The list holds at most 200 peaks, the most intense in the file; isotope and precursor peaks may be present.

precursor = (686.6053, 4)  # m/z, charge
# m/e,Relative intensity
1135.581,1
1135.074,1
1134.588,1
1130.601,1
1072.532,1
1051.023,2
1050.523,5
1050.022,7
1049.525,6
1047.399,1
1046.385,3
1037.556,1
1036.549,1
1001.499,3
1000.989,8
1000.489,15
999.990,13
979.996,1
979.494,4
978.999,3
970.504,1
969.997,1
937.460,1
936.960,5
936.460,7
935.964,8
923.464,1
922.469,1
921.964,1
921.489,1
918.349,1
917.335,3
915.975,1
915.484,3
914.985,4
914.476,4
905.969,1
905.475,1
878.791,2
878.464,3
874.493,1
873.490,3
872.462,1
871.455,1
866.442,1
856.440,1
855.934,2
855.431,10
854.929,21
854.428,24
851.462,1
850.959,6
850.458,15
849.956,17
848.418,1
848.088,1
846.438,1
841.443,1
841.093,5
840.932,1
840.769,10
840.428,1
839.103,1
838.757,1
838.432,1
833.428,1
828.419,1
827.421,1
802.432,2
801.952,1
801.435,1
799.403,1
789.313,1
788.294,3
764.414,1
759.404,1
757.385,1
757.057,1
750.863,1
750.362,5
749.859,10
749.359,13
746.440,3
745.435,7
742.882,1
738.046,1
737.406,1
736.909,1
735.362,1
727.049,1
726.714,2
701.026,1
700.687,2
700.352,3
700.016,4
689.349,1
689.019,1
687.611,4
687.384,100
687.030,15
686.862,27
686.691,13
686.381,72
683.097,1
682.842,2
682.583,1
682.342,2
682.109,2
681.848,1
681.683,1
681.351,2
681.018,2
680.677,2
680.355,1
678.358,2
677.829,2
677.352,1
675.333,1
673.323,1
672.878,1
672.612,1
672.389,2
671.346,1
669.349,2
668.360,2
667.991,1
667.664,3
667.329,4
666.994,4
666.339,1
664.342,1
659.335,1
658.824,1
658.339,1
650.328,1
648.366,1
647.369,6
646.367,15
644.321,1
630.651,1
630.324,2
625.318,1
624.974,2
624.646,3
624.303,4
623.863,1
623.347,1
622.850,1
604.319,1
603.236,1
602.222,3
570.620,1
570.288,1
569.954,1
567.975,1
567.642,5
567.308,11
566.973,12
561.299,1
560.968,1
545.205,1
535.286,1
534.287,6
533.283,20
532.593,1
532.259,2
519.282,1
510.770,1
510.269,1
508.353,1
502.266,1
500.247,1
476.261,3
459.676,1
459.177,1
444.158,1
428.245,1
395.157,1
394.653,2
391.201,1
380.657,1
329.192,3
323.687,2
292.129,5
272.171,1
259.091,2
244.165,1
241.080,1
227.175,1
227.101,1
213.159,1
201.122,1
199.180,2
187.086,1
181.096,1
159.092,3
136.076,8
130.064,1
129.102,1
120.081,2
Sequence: MVTRGEDTADRPPAPIYQVLGFGPR - highly likely
Modified residues: none | Molecular formula: C121H191N35O36S | Mass error: +0.3 ppm | Residues whose order the peaks leave open: T3-A14, P24-R25
Fragment ions: 854.43 (b16²⁺), 854.93 (b16²⁺ 13C), 533.28 (y5), 646.37 (y6), 1000.49 (b18²⁺ 13C), 749.36 (b14²⁺), 999.99 (b18²⁺), 749.86 (b14²⁺ 13C), 855.43 (b16²⁺ 13C2), 1000.99 (b18²⁺ 13C2), 136.08 (imm(Y)), 935.96 (b17²⁺), 936.46 (b17²⁺ 13C), 745.44 (y7), 1050.02 (b19²⁺ 13C), 647.37 (y6 13C), 1049.53 (b19²⁺), 534.29 (y5 13C), 936.96 (b17²⁺ 13C2), 292.13 (int(YQ)), 1050.52 (b19²⁺ 13C2), 750.36 (b14²⁺ 13C2), 667.33 (b18³⁺ 13C), 700.02 (b19³⁺), 666.99 (b18³⁺), 624.30 (b17³⁺), 700.35 (b19³⁺ 13C), 476.26 (y4), 329.19 (y3), 667.66 (b18³⁺ 13C2), 746.44 (y7 13C), 873.49 (y8), 1001.50 (b18²⁺ 13C3), 855.93 (b16²⁺ 13C3), 120.08 (imm(F)), 700.69 (b19³⁺ 13C2), 532.26 (b15³⁺), 682.34 (prec-NH3⁴⁺), 323.69 (y6²⁺), 1051.02 (b19²⁺ 13C3), 682.11 (prec-H2O⁴⁺), 1036.55 (y9), 874.49 (y8 13C), 569.95 (b16³⁺), 937.46 (b17²⁺ 13C3), 570.29 (b16³⁺ 13C), 838.43 (y23³⁺), 532.59 (b15³⁺ 13C), 701.03 (b19³⁺ 13C3), 750.86 (b14²⁺ 13C3), 272.17 (y2), 1037.56 (y9 13C), 201.12 (int(VT)), 570.62 (b16³⁺ 13C2), 535.29 (y5 13C2), 502.27 (int(PIYQ)), 510.27 (y9-NH3²⁺), 213.16 (int(VL)), 510.77 (y9-NH3²⁺ 13C), 871.46 (y24³⁺)

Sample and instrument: Conditions of this sample: run type: standard. The data were collected using HCD fragmentation. Origin: chemical peptide synthesis.